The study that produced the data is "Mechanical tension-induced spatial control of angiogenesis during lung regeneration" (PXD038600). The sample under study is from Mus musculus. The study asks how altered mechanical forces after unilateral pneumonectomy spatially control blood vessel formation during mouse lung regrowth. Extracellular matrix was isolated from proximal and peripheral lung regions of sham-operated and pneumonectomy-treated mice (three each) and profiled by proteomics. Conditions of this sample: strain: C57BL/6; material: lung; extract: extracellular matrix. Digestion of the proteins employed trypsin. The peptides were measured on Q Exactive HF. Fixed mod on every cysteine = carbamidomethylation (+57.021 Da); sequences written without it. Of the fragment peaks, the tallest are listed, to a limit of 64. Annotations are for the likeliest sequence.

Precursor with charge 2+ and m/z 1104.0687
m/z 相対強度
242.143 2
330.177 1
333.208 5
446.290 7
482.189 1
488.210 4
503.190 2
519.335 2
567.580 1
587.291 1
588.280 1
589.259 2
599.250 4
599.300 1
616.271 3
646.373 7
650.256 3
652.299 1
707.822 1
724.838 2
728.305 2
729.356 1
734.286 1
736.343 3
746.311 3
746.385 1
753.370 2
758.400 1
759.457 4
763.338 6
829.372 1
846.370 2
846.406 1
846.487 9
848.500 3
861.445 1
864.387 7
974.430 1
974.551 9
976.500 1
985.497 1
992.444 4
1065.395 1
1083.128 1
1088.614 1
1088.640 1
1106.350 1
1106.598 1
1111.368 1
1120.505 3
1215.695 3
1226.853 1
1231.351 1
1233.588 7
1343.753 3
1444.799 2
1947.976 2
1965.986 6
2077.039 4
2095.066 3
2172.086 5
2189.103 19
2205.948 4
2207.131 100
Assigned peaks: p = 2207.13; y9 = 974.55; y8 = 846.49; b7 = 864.39; y4 = 446.29; y6 = 646.37; b10 = 1233.59; b6 = 763.34; y17 = 1965.99; y3 = 333.21; y7 = 759.46; b4 = 488.21; y18-NH3 = 2077.04; b5-NH3 = 599.25; b8 = 992.44; b5 = 616.27; b9 = 1120.51; b6-NH3 = 746.31; y12 = 1343.75; y11 = 1215.70; int. QMDQ = 503.19; b7-H2O = 846.37; y13 = 1444.80; y17-H2O = 1947.98; b8-H2O = 974.43; a5 = 588.28
Candidate peptides:
  IQMDQFTQQLQSLEALVSK 99%
Elemental formula: C96H159N25O32S; Precursor error: -3.4 ppm; Bond coverage: 13 of 18; Protein: Laminin subunit gamma-2 (Lamc2, Q61092); Protein positions: 619-637; Neutral mass: 2206.123 Da